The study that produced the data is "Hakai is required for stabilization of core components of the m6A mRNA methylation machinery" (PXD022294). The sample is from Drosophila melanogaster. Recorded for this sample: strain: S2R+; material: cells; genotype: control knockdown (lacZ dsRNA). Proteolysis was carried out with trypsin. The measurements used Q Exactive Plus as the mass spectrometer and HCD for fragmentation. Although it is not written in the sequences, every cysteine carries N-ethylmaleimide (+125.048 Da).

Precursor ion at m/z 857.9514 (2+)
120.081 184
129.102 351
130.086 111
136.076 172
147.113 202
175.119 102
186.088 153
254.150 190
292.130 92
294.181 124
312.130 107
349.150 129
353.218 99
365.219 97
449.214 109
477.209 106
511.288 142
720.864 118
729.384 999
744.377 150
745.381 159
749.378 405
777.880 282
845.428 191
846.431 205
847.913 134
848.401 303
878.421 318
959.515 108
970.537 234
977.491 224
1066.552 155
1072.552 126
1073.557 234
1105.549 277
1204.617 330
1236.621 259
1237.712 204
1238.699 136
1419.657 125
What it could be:
#1 SGLPGVVQVEPSTTTSR	fairly confident
Calculated mass: 1713.8897 Da | Precursor mass error: -0.9 ppm | Precursor neutral mass: 1713.888 Da | Stretches of unproven order: S1-L3, P4-V6, P11-S16
Peak annotations: 729.384: y14++, 749.378: y7, 1204.617: y11, 878.421: y8, 1105.549: y10, 977.491: y9, 254.150: PGV internal, 511.288: b6, 720.864: y14-NH3++, 175.119: y1, 353.218: PGVV internal
Probable second peptide in the scan: SAGGGFYNLTHQNAFK (2+, m/z 856.41): 147.113: y1, 294.181: y2, 365.219: y3, 477.209: b6, 744.377: y6, 845.428: y7, 1072.552: y9